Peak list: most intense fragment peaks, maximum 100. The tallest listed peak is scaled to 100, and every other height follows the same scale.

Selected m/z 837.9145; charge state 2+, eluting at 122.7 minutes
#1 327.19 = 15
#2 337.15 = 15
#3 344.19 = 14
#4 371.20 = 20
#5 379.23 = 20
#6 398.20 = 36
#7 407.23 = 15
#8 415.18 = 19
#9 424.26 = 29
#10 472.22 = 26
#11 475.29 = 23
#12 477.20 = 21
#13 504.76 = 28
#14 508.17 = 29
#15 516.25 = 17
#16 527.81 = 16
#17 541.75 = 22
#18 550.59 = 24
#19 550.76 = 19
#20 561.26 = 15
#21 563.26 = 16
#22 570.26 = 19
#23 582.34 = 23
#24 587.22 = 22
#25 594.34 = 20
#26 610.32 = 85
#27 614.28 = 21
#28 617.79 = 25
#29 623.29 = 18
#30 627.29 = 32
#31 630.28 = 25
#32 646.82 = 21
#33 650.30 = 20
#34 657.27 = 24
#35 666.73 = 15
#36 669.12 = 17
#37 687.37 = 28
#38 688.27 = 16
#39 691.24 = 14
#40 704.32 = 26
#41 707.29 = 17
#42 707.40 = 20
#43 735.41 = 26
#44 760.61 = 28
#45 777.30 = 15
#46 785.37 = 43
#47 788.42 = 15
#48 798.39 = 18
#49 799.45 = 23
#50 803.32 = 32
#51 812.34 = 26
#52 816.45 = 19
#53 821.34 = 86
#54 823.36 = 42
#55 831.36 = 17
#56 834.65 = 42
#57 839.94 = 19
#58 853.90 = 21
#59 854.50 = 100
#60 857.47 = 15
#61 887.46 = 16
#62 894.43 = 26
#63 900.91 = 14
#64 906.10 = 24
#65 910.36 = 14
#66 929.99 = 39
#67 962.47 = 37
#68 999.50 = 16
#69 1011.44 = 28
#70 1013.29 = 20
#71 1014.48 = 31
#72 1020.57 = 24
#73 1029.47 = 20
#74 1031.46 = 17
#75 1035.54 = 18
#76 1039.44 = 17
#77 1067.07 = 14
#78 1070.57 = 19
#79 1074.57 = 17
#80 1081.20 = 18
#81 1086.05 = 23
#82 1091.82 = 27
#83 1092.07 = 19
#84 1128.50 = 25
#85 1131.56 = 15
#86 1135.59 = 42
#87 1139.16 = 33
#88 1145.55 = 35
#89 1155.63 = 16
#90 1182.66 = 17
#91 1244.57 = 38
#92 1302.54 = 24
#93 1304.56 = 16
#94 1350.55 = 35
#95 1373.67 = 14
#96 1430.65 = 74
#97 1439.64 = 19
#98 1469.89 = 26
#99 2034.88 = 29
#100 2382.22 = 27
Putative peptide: NTSIEEM[Oxidation]PLNVADLI
Probability correct: 60%
Observed mass: 1673.814 Da
Matched peaks:
y8 854.50
b7 821.34
b9 +PL 1031.46
b11 +NV 1244.57
b13 +AD 1430.65
b4-H2O 398.20
b6-NH3 657.27
b7-H2O 803.32
b10-NH3 1128.50

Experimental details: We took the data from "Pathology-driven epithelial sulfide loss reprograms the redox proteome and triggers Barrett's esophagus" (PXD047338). Species: Homo sapiens. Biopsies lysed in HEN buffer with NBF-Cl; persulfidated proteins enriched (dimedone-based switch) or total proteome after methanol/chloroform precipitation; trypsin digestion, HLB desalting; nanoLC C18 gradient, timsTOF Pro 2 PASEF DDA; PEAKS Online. Enzymatic digestion was performed using trypsin. What were the spectra measured on? timsTOF Pro 2.